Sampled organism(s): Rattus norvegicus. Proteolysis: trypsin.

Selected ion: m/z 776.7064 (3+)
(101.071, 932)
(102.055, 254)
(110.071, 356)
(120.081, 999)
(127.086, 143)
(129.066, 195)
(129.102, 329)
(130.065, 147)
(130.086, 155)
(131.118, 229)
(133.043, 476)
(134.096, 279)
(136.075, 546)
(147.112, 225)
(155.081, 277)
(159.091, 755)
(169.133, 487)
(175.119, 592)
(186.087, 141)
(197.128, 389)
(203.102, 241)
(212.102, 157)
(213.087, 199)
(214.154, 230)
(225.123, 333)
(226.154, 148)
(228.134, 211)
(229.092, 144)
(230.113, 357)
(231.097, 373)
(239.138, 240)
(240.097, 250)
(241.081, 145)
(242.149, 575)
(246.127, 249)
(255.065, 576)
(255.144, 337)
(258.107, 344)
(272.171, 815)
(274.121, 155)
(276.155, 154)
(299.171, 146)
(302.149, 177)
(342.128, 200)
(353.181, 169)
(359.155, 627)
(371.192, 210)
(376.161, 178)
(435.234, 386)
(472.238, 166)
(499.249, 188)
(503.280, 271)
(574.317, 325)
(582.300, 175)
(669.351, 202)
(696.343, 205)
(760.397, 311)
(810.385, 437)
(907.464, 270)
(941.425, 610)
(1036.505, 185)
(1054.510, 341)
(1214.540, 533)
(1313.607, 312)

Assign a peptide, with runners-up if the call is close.
TEQLATGGASVVC(cam)LMNNFYPR - confident

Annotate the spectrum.
Q immonium 101.07, E immonium 102.06, F immonium 120.08, C(cam) immonium 133.04, Y immonium 136.08, y1 175.12, GGA internal 186.09, a2 203.10, ATG-H2O internal 212.10, b2-H2O 213.09, ATG internal 230.11, b2 231.10, y2-NH3 255.14, y2 272.17, b3-NH3 342.13, EQL-H2O internal 353.18, b3 359.16, EQL internal 371.19, NNF internal 376.16, y3 435.23, b4 472.24, y4 582.30, y5 696.34, y6 810.39, y7 941.43, y8 1054.51, y9 1214.54, y10 1313.61